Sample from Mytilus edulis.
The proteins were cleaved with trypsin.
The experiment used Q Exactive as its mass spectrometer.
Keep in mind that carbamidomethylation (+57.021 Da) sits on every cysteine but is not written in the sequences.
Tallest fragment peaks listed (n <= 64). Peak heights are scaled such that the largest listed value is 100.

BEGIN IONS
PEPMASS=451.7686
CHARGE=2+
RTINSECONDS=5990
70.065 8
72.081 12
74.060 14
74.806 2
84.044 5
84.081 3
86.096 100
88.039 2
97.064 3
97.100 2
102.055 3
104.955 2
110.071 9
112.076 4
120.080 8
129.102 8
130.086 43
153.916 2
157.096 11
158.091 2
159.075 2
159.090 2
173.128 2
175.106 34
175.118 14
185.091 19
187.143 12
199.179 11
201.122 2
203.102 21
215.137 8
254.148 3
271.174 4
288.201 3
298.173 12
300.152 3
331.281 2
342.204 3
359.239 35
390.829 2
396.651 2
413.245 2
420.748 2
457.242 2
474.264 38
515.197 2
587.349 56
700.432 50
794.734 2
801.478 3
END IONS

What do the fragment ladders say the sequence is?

Taking the precursor at m/z 451.7686 with its charge of 2+, we get a neutral mass of 901.523 Da.

y-ion series, C-terminus onward, starting at 19.018 (water plus a proton):
y1 175.118: +156.100 = R
y2 288.201: +113.083 = L/I
y3 359.239: +71.038 = A
y4 474.264: +115.025 = D
y5 587.349: +113.085 = L/I
y6 700.432: +113.083 = L/I
y7 801.478: +101.046 = T
How far from the last y ion to MH+? 101.05 = T

The matching sequence is TTLLDALR, which has a calculated mass of 901.523 Da. Telling L from I takes more than these masses.

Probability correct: 99%
Annotation:
74.060 → a1
86.096 → imm(L/I)
88.039 → imm(D)
158.091 → y1-NH3
175.106 → a2
175.118 → y1
185.091 → b2-H2O
187.143 → internal TL-CO
203.102 → b2
215.137 → internal TL
271.174 → y2-NH3
288.201 → y2
298.173 → b3-H2O
300.152 → internal LDA
342.204 → y6-NH3++
359.239 → y3
457.242 → y4-NH3
474.264 → y4
587.349 → y5
700.432 → y6
801.478 → y7